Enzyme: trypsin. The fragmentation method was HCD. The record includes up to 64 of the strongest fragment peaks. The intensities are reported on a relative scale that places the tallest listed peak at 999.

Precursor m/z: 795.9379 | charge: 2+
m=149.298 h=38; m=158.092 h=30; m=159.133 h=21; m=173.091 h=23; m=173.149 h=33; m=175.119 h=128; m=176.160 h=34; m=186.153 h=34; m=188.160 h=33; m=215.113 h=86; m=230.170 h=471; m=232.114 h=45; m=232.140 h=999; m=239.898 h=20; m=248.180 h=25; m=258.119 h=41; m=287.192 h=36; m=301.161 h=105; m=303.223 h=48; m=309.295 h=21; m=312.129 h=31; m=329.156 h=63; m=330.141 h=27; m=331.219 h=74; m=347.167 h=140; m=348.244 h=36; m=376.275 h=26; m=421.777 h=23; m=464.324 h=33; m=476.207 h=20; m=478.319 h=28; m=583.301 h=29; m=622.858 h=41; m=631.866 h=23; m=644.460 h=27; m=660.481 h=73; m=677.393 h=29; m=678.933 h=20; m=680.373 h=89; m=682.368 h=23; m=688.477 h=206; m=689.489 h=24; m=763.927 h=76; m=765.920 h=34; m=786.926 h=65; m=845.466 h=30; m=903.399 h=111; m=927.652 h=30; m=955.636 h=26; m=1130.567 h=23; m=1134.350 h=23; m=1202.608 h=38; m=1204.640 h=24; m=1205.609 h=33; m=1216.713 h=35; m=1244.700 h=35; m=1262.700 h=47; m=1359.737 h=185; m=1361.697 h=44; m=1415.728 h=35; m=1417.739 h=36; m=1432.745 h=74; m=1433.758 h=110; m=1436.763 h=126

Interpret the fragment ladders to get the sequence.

For precursor m/z 795.9379 and charge 2+: neutral mass 1589.861 Da.

Here is the y series, read from the C-terminus and starting from water plus a proton (19.018):
y1 175.119: +156.101 = R
y2 232.140: +57.021 = G
y3 347.167: +115.027 = perhaps D
y4 476.207: +129.040 = E
y? 903.399: +427.192 = a gap that this step does not resolve
Gap from the last y ion to MH+: 687.47 = perhaps K(+229.16) + T, after taking off the terminal +229.16 (order unknown)

Take a proton (1.007) as the start and read the b series from the N-terminus:
b1 331.219: +330.212 = T with the terminal +229.16
b2 688.477: +357.258 = K(+229.16)
b? 955.636: +267.159 = a gap that this step does not resolve
b? 1244.700: +289.064 = perhaps C(+57.02) + E (order unknown)
b? 1359.737: +115.037 = perhaps D
Last b -> MH+ - H2O (whole peptide): 213.12 = perhaps G + R, or N + V (order unknown)

The complement of y 476.207 lies 160.03 from b 955.636: C(+57.02)

The steps fix (+229.16)-TK(+229.16)[267.159 Da]C(+57.02)E[115.037 Da]GR, where a mass stands for residues that they leave open.

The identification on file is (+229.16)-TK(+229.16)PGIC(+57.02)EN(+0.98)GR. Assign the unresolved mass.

267.159: PGI, 267.158 by calculation
115.037: N(+0.98), 115.027 by calculation
Peptide mass: 1589.860 Da (calculated).

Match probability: 99%
Fragment assignments:
* 158.092 = y1-NH3
* 175.119 = y1
* 215.113 = y2-NH3
* 230.170 = cleaved tag
* 232.140 = y2
* 303.223 = a1
* 329.156 = y3-H2O
* 330.141 = y3-NH3
* 331.219 = b1
* 347.167 = y3
* 476.207 = y4
* 478.319 = b5++
* 622.858 = b7++
* 660.481 = a2
* 680.373 = b8++
* 688.477 = b2
* 786.926 = precursor-H2O++
* 903.399 = y8
* 955.636 = b5
* 1216.713 = a7
* 1244.700 = b7
* 1359.737 = b8